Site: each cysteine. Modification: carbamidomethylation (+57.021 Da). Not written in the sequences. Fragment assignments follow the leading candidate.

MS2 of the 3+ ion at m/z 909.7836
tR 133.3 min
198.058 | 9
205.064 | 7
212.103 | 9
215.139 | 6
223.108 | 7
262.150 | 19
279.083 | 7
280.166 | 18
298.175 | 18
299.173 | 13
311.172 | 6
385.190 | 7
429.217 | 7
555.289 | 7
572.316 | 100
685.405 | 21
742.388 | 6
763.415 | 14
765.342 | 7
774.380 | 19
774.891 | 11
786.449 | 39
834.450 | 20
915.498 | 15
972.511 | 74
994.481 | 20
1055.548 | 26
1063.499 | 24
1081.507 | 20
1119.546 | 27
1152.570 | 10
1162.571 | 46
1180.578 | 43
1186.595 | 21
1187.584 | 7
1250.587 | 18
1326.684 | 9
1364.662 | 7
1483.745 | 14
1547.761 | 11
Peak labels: 262.150: y2 +SR; 572.316: y5 +PNV; 685.405: y6 +L; 786.449: y7 +T; 915.498: y8 +E; 972.511: y9 +G; 1119.546: y10 +M[Oxidation]; 1250.587: y11 +M; 1547.761: y14 +PSL; 774.380: y14++; 299.173: b3 +GLQ; 763.415: b7; 834.450: b8 +A; 994.481: b9 +C; 1081.507: b10 +S; 1180.578: b11 +V; 1364.662: b13 +PS; 555.289: y5-NH3; 1055.548: y10-CH4SO; 1186.595: y11-CH4SO; 742.388: y14-CH4SO++; 1063.499: b10-H2O; 1162.571: b11-H2O; 205.064: int M[Oxidation]G; 212.103: int PN; 215.139: int TL; 279.083: int MM[Oxidation]; 280.166: int PSL-H2O; 298.175: int PSL; 311.172: int PNV; 429.217: int PSLM
Peptide call: GLQVVEHACSVPSLMM[Oxidation]GETLPNVSR, probability 98%
Modified residues: oxidation on M16 | Calculated mass: 2726.3190 Da | Explained intensity: 90%

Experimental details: Organisms in this study: Caenorhabditis elegans and Homo sapiens. Proteins were digested with trypsin. The mass spectrometer used was Q Exactive HF, with HCD as the fragmentation method.